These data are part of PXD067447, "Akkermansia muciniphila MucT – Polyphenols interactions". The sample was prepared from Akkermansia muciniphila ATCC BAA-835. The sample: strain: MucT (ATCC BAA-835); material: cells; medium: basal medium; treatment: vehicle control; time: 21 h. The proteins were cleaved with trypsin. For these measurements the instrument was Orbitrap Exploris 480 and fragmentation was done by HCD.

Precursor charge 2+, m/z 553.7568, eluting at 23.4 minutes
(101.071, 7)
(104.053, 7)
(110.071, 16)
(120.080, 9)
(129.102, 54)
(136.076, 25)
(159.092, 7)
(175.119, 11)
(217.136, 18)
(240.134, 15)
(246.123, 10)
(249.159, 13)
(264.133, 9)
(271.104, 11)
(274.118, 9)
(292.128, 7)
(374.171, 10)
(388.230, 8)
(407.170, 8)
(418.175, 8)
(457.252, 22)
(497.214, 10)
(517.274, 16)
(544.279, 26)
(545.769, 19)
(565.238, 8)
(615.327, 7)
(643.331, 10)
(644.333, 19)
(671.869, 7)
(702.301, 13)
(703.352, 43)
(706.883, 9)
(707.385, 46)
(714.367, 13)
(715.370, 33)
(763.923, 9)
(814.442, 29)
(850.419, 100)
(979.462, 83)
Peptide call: LYQHFFHD (99%)
Formula: C54H67N13O13
Theoretical neutral mass: 1105.4981 Da
Precursor mass error: +0.8 ppm
Matched intensity: 18%
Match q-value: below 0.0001
Protein: Dephospho-CoA kinase (coaE, B2UR38)
Peak assignments: 271.104: y2, 418.175: y3, 565.238: y4, 702.301: y5, 497.214: y7²⁺, 274.118: y4-H2O²⁺, 407.170: y6-NH3²⁺, 249.159: a2, 101.071: imm Q, 110.071: imm H, 120.080: imm F, 136.076: imm Y
Probably mixed in: KEFWENVR (2+, m/z 554.28): 175.119: y1, 388.230: y3, 517.274: y4, 703.352: y5, 850.419: y6, 979.462: y7